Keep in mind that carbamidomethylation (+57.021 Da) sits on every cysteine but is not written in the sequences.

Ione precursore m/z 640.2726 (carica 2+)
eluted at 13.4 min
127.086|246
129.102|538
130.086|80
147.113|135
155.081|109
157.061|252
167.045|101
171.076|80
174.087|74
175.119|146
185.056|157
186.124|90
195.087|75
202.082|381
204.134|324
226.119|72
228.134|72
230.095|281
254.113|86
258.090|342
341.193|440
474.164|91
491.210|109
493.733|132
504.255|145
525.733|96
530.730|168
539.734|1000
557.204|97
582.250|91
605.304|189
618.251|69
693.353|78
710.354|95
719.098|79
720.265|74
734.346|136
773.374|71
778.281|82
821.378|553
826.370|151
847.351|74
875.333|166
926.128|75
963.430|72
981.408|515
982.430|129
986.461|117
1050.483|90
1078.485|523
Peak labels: {"147.113": "y(1) +K", "204.134": "y(2) +G", "341.193": "y(3) +H", "504.255": "y(4) +Y", "605.304": "y(5) +T", "734.346": "y(6) +E", "821.378": "y(7) +S", "981.408": "y(8) +C", "491.210": "y(8)^2", "539.734": "y(9)^2 +P", "202.082": "b(2) +SN", "129.102": "y(1)-H2O", "130.086": "y(1)-NH3", "186.124": "y(2)-H2O", "530.730": "y(9)-H2O^2", "185.056": "b(2)-NH3", "174.087": "a(2)", "195.087": "int HG", "230.095": "int PC-CO", "258.090": "int PC", "474.164": "int PCSE"}
Best hit: SNPCSETYHGK
Posterior probability: 99%
Could also be: none close
Modified residues: only the fixed ones | Molecular formula: C52H78N16O20S | Species: Homo sapiens | Measured neutral mass: 1278.531 Da | Residues whose order the peaks leave open: S1-N2

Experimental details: Organism: Homo sapiens. Conditions of this sample: clinical group: histologically normal; time: fetal; material: gut; extract: basic reversed-phase peptide fractionation; method: basic reversed-phase fractionation, LTQ Orbitrap Elite; fraction: 06. The fragments were produced by HCD.